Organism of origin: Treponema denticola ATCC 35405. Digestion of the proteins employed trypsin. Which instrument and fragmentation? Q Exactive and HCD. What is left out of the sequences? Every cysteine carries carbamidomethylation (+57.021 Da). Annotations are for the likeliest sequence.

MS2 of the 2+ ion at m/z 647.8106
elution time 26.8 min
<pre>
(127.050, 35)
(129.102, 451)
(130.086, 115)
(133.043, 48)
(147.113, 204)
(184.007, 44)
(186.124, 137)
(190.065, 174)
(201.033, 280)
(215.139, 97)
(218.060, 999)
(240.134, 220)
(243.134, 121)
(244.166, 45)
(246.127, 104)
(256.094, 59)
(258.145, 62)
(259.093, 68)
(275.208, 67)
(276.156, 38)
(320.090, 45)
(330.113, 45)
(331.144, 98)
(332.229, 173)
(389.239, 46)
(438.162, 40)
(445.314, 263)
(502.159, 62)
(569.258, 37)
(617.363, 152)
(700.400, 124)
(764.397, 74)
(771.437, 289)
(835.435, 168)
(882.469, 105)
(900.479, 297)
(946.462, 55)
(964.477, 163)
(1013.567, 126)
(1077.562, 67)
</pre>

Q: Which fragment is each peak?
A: {"b2+": 218.060, "y1-H2O+": 129.102, "y9-CH4SO+": 900.479, "y8-CH4SO+": 771.437, "y4+": 445.314, "y1+": 147.113, "a2+": 190.065, "y3+": 332.229, "y8+": 835.435, "y9+": 964.477, "y6+": 617.363, "internal-GK": 186.124, "y10-CH4SO+": 1013.567, "y7-CH4SO+": 700.400, "internal-IE": 243.134, "y1-NH3+": 130.086, "b3+": 331.144, "internal-IE-CO": 215.139, "y7+": 764.397, "y10+": 1077.562, "y2+": 275.208, "y9-H2O+": 946.462, "Imm-C(cam)": 133.043, "internal-M[Oxidation]GD": 320.090}

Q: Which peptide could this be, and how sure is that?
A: GCIEAM[Oxidation]GDLGKK
Conf.: near certain, 99%
Other possibilities: none

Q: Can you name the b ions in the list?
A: b2 and b3.

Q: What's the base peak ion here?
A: m/z 218.060 represents b2+, namely the first 2 residues (GC), charge 1+.

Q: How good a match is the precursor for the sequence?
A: theoretical_mz=647.8101; error=+0.7 ppm.

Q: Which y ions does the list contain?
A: y1, y2, y3, y4, y6, y7, y8, y9 and y10.